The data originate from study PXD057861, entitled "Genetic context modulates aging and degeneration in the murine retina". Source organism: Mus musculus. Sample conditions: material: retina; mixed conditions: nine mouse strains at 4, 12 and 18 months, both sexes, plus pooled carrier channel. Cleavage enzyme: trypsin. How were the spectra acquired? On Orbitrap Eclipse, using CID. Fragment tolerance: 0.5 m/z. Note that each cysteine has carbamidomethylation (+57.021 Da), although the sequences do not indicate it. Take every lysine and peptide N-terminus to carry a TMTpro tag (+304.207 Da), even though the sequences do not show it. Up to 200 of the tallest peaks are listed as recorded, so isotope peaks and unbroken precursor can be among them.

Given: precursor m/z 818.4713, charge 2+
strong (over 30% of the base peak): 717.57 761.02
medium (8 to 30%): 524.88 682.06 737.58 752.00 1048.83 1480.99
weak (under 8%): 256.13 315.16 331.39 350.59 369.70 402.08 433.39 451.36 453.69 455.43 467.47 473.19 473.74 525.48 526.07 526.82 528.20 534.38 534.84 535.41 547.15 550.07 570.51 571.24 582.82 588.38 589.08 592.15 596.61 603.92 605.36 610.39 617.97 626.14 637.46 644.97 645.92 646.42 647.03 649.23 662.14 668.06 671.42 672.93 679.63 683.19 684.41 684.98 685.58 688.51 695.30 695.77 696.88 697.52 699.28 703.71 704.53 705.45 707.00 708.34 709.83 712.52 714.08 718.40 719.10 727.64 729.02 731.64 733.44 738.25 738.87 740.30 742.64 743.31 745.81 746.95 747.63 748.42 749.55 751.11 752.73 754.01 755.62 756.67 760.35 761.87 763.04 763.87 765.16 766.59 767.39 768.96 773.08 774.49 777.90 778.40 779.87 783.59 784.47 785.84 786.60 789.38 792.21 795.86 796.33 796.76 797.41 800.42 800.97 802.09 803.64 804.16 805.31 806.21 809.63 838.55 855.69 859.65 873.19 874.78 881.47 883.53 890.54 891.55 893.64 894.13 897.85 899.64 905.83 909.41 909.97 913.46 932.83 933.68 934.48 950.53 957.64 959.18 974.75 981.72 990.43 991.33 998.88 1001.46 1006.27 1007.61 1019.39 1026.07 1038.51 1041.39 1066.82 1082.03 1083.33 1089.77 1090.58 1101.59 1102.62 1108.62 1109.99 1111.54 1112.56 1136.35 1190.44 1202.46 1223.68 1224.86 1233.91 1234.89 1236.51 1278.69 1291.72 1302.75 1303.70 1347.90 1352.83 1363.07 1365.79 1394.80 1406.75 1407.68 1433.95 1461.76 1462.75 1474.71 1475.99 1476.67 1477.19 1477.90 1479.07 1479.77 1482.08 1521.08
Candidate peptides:
  KPVDWGAASP, 99%
PTMs: only the fixed ones | Matched intensity: 60% | Species: Mus musculus
Annotation: y6+ 588.38, y9+ 899.64, b1+ 737.58, b3+ 933.68, b4+ 1048.83, b5++ 617.97, b6++ 646.42, b7++ 682.06, b8++ 717.57, b9++ 761.02, y8-H2O+ 784.47, b9-H2O++ 752.00, prec-H2O++ 809.63